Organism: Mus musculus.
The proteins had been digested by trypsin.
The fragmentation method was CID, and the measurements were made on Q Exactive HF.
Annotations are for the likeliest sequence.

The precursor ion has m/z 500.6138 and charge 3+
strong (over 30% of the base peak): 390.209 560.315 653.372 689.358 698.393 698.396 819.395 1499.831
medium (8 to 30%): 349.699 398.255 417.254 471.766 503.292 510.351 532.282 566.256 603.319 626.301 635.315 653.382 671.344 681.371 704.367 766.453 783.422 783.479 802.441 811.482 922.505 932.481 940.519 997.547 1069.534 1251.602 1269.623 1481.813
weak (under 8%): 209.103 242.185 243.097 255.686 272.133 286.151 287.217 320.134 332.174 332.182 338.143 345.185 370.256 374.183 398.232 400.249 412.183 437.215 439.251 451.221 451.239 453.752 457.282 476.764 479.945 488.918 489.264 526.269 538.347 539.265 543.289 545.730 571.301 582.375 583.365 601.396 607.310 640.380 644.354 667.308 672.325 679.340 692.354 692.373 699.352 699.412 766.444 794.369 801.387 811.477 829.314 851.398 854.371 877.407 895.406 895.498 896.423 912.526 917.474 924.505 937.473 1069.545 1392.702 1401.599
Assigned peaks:
| m/z | ion |
|---|---|
| 390.209 | y3 +SQR |
| 503.292 | y4 +L |
| 560.315 | y5 +G |
| 689.358 | y6 +E |
| 345.185 | y6++ |
| 802.441 | y7 +L |
| 917.474 | y8 +D |
| 398.255 | b3 +RLQ |
| 583.365 | b4 +K(cam) |
| 698.393 | b5 +D |
| 349.699 | b5++ |
| 811.477 | b6 +L |
| 940.519 | b7 +E |
| 997.547 | b8 +G |
| 286.151 | y2-NH3 |
| 543.289 | y5-NH3 |
| 671.344 | y6-H2O |
| 672.325 | y6-NH3 |
| 607.310 | y10-NH3++ |
| 681.371 | b5-NH3 |
| 922.505 | b7-H2O |
| 370.256 | a3 |
| 783.479 | a6 |
| 912.526 | a7 |
| 1499.831 | p |
Peptide candidates:
  RLQK(cam)DLEGLSQR - probable, 85%
Modified residues: carbamidomethylation on K4; Formula: C62H110N22O21; Explained intensity: 47%; Source protein: Myosin-9 (Myh9, Q8VDD5); Residues: 1389-1400; Precursor neutral mass: 1498.820 Da; Order not fixed by the main ion series: R1-Q3, S10-R12